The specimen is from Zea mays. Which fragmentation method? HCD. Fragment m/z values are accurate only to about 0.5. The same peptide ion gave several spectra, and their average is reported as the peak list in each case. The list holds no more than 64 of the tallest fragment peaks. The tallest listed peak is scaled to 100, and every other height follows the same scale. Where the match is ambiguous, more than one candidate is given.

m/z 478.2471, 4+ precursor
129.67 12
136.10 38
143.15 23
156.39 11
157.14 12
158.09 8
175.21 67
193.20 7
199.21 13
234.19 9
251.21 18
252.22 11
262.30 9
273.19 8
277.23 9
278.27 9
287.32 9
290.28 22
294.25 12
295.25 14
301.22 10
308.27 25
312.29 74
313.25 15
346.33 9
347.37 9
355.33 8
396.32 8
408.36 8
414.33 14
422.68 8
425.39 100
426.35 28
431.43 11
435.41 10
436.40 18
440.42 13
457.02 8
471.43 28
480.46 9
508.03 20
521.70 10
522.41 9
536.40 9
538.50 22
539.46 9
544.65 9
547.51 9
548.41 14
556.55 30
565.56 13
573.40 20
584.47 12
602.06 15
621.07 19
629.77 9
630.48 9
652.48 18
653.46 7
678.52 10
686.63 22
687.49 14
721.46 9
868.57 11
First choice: GLHYLHTGYSENIIHR (0.99)
Calculated mass: 1908.9595 Da
Peak labels:
129.67 12 n/a
136.10 38 imm Y
143.15 23 n/a
156.39 11 n/a
157.14 12 n/a
158.09 8 n/a
175.21 67 y1
193.20 7 n/a
199.21 13 n/a
234.19 9 n/a
251.21 18 n/a
252.22 11 n/a
262.30 9 n/a
273.19 8 n/a
277.23 9 n/a
278.27 9 n/a
287.32 9 n/a
290.28 22 b3-18
294.25 12 y2-18 or b8^3
295.25 14 y2-17
301.22 10 n/a
308.27 25 b3
312.29 74 y2
313.25 15 n/a
346.33 9 n/a
347.37 9 n/a
355.33 8 n/a
396.32 8 n/a
408.36 8 y3-17
414.33 14 n/a
422.68 8 n/a
425.39 100 y3
426.35 28 y3 13C
431.43 11 b8-18^2
435.41 10 n/a
436.40 18 n/a
440.42 13 b8^2
457.02 8 n/a
471.43 28 b4
480.46 9 n/a
508.03 20 n/a
521.70 10 n/a
522.41 9 n/a
536.40 9 n/a
538.50 22 y4
539.46 9 y4 13C
544.65 9 n/a
547.51 9 n/a
548.41 14 n/a
556.55 30 n/a
565.56 13 b10^2
573.40 20 n/a
584.47 12 b5
602.06 15 n/a
621.07 19 b11-18^2
629.77 9 n/a
630.48 9 n/a
652.48 18 y5
653.46 7 y5 13C
678.52 10 n/a
686.63 22 n/a
687.49 14 n/a
721.46 9 b6
868.57 11 y7